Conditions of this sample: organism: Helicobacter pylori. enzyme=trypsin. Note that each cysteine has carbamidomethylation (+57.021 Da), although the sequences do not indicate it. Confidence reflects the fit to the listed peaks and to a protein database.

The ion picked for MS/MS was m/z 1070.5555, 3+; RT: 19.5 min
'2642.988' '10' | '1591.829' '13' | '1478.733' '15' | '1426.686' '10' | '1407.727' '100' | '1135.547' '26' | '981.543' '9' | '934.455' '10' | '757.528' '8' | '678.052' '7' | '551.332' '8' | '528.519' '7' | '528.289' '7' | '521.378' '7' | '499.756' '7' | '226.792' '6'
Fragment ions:
934.455 → b8
1135.547 → b10
1407.727 → y12
1478.733 → y13
1591.829 → y14
Best hit: ERVSSDFISNPSSVIIAPDLTFTLENMVK
Match probability: 60%
Alternatives: something else, 40%